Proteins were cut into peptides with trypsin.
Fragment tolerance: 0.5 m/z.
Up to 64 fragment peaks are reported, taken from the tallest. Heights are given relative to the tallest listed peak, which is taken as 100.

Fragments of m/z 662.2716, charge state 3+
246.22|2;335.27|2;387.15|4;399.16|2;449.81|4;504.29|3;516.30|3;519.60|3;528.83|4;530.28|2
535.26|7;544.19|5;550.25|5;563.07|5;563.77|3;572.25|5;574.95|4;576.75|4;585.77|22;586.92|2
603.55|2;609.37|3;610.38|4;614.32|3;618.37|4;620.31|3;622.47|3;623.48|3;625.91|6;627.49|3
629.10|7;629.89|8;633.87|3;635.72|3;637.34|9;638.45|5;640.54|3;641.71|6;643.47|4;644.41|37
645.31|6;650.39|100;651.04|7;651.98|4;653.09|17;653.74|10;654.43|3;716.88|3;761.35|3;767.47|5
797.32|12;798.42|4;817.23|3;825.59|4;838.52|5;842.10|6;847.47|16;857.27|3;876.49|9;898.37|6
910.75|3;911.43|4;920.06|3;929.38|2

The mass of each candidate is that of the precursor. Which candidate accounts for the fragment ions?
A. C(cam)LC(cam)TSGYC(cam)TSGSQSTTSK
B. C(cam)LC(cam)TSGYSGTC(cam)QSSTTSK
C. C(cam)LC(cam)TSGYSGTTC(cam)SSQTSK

Candidate C: C(cam)LC(cam)TSGYSGTTC(cam)SSQTSK. Matching the b and y ions to the spectrum gives 7 for A, 11 for B and 14 for C.

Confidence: very high, 99%
Peak assignments: y(3) at 335.27 | y(5) at 550.25 | y(11)(2+) at 572.25 | b(11)-H2O(2+) at 585.77 | y(6)-NH3 at 620.31 | y(6) at 637.34 | y(6) M+1 at 638.45 | y(12)(2+) at 653.74 | y(7) at 797.32 | y(7) M+1 at 798.42 | y(16)-H2O(2+) at 847.47 | b(16)(2+) at 876.49 | y(8) at 898.37 | b(8) at 929.38